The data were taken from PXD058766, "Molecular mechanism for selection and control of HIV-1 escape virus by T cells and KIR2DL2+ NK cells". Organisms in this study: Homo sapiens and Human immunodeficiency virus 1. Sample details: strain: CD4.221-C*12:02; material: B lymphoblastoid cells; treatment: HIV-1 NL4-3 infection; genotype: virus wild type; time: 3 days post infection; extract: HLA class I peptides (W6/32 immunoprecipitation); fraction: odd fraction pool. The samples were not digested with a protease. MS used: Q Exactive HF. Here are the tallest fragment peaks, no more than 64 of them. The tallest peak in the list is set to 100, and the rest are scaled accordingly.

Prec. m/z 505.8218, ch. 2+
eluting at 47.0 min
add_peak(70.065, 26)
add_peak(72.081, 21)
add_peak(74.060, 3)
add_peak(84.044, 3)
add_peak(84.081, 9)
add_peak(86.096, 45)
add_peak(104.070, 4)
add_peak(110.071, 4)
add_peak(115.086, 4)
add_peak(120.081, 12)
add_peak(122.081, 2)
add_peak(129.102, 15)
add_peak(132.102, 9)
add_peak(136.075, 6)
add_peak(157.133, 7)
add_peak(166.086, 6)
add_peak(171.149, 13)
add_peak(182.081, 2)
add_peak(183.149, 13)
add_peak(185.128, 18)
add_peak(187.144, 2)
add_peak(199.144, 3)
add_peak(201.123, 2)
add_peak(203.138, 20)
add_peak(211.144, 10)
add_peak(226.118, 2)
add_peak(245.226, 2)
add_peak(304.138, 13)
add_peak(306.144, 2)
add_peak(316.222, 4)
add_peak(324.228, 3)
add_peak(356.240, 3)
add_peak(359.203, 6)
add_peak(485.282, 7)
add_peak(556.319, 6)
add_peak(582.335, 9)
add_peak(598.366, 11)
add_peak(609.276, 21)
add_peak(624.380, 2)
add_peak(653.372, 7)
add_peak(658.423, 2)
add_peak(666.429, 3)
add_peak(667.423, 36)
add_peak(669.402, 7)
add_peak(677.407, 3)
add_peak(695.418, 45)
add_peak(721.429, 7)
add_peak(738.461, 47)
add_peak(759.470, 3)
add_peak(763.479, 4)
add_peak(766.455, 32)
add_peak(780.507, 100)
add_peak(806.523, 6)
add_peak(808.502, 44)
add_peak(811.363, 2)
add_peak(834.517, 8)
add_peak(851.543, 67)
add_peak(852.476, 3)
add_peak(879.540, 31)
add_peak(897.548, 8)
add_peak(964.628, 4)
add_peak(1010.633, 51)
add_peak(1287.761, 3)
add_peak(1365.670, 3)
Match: RAKEPILAL - 98%
Elemental formula: C46H83N13O12
Calculated monoisotopic mass: 1009.6284 Da
Mass error: +0.6 ppm
Explained intensity: 61%
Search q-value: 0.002
Species: Homo sapiens
Observed mass: 1009.629 Da
Residues the ladder does not order: R1-K3
What each peak is: y1 +L (132.102), y2 +A (203.138), y3 +L (316.222), b3 +RAK (356.240), b4 +E (485.282), b5 +P (582.335), b6 +I (695.418), b7 +L (808.502), b8 +A (879.540), y2-H2O (185.128), b6-H2O (677.407), a6 (667.423), a7 (780.507), a8 (851.543), prec (1010.633), internal PIL (324.228), Imm-P (70.065), Imm-E-H2O (84.044), Imm-K-NH3 (84.081), Imm-L/I (86.096)